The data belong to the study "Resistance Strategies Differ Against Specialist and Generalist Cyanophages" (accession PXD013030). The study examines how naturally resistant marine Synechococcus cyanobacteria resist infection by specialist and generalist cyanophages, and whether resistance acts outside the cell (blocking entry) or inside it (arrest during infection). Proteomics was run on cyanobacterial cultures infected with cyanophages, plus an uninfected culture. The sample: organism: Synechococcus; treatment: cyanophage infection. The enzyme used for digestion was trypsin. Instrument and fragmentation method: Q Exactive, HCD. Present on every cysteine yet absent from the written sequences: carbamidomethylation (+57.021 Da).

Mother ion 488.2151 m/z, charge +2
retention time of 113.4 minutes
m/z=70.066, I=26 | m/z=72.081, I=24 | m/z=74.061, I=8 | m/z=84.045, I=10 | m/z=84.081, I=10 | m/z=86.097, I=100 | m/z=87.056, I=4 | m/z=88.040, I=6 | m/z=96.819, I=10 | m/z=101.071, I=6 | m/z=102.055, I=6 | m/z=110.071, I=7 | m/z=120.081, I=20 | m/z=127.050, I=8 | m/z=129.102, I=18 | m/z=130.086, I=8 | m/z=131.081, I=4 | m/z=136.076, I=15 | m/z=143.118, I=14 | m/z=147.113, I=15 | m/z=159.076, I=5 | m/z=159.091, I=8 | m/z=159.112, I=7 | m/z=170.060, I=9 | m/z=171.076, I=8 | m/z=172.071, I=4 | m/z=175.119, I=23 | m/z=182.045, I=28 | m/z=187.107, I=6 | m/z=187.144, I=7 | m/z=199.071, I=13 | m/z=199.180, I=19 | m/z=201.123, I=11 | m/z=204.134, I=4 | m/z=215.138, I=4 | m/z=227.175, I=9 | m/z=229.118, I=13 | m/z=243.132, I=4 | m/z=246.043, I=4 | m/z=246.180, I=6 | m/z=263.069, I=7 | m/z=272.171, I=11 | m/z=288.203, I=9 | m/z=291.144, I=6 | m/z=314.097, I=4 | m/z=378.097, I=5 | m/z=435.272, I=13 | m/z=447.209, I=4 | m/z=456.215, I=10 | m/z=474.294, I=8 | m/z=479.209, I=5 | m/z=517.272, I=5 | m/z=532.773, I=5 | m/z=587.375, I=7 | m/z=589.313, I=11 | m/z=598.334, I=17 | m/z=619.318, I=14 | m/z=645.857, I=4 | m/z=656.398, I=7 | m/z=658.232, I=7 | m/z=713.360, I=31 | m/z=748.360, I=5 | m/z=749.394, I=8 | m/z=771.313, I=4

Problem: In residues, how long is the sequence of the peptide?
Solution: A total of 7 residues.

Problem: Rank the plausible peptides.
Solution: DM[+15.9949]DYFLR (99%)

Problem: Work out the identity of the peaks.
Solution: y1 +R at 175.119; y2 +L at 288.203; y3 +F at 435.272; y4 +Y at 598.334; y5 +D at 713.360; b2 +DM[+15.9949] at 263.069; b3 +D at 378.097; b2-CH4SO at 199.071; b3-CH4SO at 314.097; a1 at 88.040; prec-CH4SO^2 at 456.215; prec-H2O^2 at 479.209; Imm-L/I at 86.097; Imm-F at 120.081; Imm-Y at 136.076

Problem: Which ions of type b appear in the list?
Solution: b2 and b3.

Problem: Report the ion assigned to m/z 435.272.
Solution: mz=435.272; ion=y3; description=the last 3 residues (FLR), charge 1+